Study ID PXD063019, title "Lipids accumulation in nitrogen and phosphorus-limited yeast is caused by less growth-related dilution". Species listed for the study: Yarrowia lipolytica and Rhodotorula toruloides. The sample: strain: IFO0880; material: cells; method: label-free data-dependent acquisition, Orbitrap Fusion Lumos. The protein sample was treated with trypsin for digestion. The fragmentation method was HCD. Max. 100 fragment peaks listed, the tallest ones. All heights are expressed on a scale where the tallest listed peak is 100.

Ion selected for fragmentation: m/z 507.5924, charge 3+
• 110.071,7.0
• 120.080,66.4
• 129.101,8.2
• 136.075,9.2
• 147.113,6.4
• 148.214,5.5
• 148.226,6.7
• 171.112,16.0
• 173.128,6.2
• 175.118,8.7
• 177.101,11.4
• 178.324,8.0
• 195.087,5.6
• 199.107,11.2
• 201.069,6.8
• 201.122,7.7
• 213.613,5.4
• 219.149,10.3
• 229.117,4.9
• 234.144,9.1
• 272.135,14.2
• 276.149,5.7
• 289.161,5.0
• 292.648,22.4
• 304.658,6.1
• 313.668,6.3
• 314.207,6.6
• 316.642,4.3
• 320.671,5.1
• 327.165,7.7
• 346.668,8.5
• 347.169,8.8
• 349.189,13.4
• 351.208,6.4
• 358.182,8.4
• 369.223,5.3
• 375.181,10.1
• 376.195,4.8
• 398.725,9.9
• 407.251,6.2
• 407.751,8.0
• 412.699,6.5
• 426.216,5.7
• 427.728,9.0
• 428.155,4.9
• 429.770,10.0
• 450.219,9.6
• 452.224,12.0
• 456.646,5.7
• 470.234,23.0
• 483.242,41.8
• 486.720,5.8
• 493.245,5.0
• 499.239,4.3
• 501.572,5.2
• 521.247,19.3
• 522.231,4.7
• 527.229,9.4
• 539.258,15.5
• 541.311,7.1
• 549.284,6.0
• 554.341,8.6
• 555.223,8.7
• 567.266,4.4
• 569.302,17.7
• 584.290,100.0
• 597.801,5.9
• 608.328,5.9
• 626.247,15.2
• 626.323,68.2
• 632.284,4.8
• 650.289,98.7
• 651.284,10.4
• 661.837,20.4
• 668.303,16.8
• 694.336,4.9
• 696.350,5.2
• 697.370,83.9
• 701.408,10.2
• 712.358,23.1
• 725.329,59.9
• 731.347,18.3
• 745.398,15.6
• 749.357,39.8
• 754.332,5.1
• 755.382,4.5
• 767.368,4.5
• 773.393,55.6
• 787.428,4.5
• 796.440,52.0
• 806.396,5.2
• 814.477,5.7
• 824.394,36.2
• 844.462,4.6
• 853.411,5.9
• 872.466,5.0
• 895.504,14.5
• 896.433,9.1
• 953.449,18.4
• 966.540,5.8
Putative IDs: {"PTGAC(nem)AVVITGHNR": "confident"}
PTMs: N-ethylmaleimide on C5 | Formula: C64H105N21O20S | Matched intensity: 41% | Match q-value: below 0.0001 | Measured neutral mass: 1519.755 Da
Annotation:
ion	m/z
y1	175.118
y2	289.161
y3	426.216
y3++	213.613
y4	483.242
y5	584.290
y5++	292.648
y6	697.370
y6++	349.189
y7	796.440
y7++	398.725
y8	895.504
y9	966.540
y10++	597.801
y12++	661.837
y13++	712.358
b2	199.107
b4	327.165
b5	555.223
b7	725.329
b8	824.394
y2-NH3	272.135
y5-NH3	567.266
b8-H2O	806.396
a2	171.112
a5	527.229
internal-VIT	314.207
internal-GAC(nem)A	428.155
imm(H)	110.071